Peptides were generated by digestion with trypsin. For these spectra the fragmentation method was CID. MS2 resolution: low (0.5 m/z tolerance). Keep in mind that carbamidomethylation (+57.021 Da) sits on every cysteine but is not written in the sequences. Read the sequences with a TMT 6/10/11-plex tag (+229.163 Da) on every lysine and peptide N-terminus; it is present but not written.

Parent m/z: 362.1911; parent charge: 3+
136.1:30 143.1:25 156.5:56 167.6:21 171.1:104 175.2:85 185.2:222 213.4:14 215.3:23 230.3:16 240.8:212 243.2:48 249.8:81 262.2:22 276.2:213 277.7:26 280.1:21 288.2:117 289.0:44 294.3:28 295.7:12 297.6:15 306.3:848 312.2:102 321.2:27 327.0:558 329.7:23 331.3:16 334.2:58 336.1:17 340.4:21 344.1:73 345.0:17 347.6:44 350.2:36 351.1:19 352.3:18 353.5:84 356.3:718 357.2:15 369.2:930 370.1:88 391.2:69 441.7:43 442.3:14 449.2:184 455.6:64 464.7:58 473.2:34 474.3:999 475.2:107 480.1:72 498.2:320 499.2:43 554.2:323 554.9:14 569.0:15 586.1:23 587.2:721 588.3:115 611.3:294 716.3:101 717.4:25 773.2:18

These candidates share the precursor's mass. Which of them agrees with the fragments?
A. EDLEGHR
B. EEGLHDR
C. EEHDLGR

Option A: EDLEGHR.

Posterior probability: 99%
Fragment ions: y1+ (175.2), y2+ (312.2), y3+ (369.2), y3++ (185.2), y4+ (498.2), y4++ (249.8), y5+ (611.3), y5++ (306.3), b2+ (474.3), b3+ (587.2), b4+ (716.3), b6++ (455.6), y4-H2O++ (240.8), precursor-H2O+++ (356.3), y3+ 13C (370.1), b2+ 13C (475.2), y4+ 13C (499.2), b3+ 13C (588.3), b4+ 13C (717.4)